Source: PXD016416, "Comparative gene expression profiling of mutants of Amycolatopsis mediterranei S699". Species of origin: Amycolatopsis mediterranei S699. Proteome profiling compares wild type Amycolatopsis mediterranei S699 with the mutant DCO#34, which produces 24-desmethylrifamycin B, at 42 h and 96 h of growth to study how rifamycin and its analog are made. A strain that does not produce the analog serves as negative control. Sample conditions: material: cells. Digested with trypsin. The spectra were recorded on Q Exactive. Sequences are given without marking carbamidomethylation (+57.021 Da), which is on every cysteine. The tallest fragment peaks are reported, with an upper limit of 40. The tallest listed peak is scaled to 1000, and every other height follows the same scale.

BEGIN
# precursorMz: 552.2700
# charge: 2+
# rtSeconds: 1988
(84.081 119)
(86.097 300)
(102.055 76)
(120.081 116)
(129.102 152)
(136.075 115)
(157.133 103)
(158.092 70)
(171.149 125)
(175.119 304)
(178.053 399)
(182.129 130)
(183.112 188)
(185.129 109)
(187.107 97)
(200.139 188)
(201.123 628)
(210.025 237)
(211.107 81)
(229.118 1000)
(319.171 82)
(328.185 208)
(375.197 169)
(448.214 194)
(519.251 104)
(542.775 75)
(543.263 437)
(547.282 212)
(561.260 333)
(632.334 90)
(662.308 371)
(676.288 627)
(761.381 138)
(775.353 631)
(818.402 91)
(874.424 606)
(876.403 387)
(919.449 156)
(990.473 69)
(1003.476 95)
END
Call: QVDVDVESGR (99%)
Elemental formula: C44H74N14O19 | Explained intensity: 26% | Cleavages seen: 7 of 9 | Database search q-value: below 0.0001 | Protein match: Metal-binding protein (RAM_35390, A0A9R0UC56) | Residues: 32-41 | Organism: Amycolatopsis mediterranei | Neutral mass: 1102.525 Da | Residues whose order the peaks leave open: Q1-V2, S8-G9
Ion assignments:
mz,ion
102.055,imm. E
158.092,y1-17
175.119,y1
200.139,a2
211.107,b2-17
319.171,y3
448.214,y4
543.263,prec-18^2
547.282,y5
662.308,y6
761.381,y7
876.403,y8